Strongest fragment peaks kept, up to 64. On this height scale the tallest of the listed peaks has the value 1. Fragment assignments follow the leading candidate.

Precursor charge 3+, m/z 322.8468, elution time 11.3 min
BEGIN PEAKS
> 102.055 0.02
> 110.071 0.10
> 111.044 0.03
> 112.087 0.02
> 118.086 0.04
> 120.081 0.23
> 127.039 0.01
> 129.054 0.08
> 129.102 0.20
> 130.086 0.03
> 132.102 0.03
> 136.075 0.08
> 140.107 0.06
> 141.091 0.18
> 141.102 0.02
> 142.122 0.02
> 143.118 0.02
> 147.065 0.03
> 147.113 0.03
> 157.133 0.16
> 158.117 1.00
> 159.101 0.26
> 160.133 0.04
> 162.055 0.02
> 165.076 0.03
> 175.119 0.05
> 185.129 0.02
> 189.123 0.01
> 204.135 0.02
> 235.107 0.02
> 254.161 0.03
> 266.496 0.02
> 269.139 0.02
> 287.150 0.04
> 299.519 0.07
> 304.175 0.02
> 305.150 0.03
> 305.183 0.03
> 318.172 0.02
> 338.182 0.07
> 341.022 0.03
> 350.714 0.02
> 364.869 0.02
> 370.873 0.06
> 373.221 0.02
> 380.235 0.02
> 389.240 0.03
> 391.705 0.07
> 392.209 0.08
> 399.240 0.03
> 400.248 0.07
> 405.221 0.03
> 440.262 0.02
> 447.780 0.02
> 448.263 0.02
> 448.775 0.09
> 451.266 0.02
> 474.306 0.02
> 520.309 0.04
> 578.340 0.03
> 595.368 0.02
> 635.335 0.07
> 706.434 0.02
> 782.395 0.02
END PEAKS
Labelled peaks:
Imm-F	120.081
y1-H2O	129.102
y1-NH3	130.086
y1	147.113
a2	157.133
b2	185.129
y2	204.135
y3	305.183
y6(2+)	318.172
y7(2+)	391.705
y5	520.309
y6	635.335
Leading candidate: AIFDKSTGK - confident, 99%
PTMs: none
Elemental formula: C43H71N11O14
Calculated mass: 965.5182 Da
Mass error: +0.4 ppm
Observed mass: 965.519 Da

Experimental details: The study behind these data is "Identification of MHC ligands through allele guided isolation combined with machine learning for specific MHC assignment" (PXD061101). The sample material stems from Homo sapiens. Sample conditions: strain: LP-1; material: cell line MHC class I immunopeptides; extract: 20% acetonitrile C18 elution. Note that the peptides were measured with no protease digestion. These are HCD spectra acquired on Q Exactive.